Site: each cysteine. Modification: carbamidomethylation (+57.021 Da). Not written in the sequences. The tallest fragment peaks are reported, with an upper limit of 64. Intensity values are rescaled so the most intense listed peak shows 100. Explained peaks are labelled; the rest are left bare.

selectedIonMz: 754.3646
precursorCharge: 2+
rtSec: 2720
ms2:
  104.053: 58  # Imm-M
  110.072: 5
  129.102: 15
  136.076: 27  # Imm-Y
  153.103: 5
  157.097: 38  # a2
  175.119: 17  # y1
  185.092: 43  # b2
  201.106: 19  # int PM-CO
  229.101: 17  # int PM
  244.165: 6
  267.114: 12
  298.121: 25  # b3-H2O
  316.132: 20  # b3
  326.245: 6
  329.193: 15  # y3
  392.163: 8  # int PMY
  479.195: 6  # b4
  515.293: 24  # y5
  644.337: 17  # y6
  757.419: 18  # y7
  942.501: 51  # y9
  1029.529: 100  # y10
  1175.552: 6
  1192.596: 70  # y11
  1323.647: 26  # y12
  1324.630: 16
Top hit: SPMYSGQIESVGPR (secure)
Chemical formula: C64H102N18O22S
Calculated mass: 1506.7137 Da
Mass error: +0.6 ppm
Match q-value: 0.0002
Protein match: tRNA uridine 5-carboxymethylaminomethyl modification enzyme MnmG (mnmG, A0A1I7NSH6)
Location: 263-276
Neutral mass: 1506.715 Da
Residues whose order the peaks leave open: S1-P2, G6-Q7, S10-V11, G12-P13

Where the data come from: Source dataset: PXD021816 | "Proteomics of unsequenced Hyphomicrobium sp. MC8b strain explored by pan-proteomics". The sample material stems from Hyphomicrobium sp. MC8b. Sample details: strain: MC8b; material: cells; medium: mineral minimal medium; time: exponential phase; genome: PRJEB40967. Enzyme: trypsin. The measurements were made on Q Exactive HF.